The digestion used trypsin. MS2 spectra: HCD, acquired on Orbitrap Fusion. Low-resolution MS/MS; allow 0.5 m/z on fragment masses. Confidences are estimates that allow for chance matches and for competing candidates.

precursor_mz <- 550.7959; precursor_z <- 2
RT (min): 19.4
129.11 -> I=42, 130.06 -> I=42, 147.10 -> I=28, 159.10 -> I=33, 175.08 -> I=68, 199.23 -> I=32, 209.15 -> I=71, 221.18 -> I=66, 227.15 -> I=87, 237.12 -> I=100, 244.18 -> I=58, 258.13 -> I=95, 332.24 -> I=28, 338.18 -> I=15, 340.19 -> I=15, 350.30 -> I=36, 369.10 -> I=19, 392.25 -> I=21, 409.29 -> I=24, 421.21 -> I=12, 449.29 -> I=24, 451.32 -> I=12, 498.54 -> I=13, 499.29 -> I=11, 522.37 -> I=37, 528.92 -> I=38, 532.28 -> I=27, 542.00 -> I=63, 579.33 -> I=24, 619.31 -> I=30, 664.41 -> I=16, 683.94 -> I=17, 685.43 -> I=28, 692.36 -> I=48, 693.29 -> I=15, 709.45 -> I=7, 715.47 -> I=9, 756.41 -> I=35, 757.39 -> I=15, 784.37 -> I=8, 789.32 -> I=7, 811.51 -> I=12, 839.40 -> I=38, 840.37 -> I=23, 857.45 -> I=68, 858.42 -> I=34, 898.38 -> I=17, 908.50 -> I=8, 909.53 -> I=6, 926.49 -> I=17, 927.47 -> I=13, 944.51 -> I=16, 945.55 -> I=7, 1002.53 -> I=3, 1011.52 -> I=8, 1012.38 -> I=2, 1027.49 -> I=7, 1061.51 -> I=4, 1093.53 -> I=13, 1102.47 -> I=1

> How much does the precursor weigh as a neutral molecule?
Taking the proton mass 1.00728 off the m/z and then multiplying by 2 gives 1099.577 Da.

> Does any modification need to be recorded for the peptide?
No modifications to list.

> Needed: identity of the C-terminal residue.
R (arginine).

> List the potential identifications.
SRTAYLFSR
Probability correct: 99%

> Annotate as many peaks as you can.
175.08 (y1), 409.29 (y3), 522.37 (y4), 685.43 (y5), 756.41 (y6), 857.45 (y7), 244.18 (b2), 579.33 (b5), 692.36 (b6), 839.40 (b7), 926.49 (b8), 392.25 (y3-NH3), 227.15 (b2-NH3), 908.50 (b8-H2O), 664.41 (a6), 542.00 (parent-H2O^2), 693.29 (b6 iso1), 757.39 (y6 iso1), 840.37 (b7 iso1), 858.42 (y7 iso1)

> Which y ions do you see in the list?
y1, y3, y4, y5, y6 and y7.

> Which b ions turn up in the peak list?
b2, b5, b6, b7 and b8.